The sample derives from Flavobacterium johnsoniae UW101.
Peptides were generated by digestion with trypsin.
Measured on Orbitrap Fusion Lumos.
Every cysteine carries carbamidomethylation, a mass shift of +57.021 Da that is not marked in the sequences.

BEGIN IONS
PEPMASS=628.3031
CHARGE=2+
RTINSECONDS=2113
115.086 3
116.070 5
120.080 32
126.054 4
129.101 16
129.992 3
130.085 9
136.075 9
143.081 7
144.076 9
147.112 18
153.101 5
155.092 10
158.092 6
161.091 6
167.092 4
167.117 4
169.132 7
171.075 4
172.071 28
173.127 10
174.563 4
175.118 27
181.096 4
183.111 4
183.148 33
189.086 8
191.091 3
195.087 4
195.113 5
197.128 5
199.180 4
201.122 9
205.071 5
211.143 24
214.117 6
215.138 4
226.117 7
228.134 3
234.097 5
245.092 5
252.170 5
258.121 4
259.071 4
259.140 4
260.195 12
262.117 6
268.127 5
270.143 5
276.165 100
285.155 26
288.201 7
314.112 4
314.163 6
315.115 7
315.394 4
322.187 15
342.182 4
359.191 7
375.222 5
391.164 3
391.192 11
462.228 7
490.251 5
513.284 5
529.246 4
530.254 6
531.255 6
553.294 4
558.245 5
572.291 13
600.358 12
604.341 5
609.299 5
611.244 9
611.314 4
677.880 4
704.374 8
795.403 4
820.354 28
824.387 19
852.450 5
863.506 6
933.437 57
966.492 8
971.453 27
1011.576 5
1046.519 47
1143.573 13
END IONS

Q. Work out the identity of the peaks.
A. 276.165 y2, 120.080 imm(F), 172.071 b2, 971.453 y8, 175.118 y1, 285.155 b3, 824.387 y7, 391.192 y3, 144.076 a2, 462.228 y4, 158.092 y1-NH3, 609.299 y5, 268.127 b3-NH3, 259.140 y2-NH3

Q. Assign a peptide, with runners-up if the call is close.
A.
1) NGLFSQFAN(deam)TR - near certain, 99%

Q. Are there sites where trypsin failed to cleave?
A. Zero.

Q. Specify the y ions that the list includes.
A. y1, y2, y3, y4, y5, y7 and y8.

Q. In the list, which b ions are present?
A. b2 and b3.

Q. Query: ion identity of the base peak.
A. The m/z 276.165 peak is y2, meaning the last 2 residues (TR), charge 1+.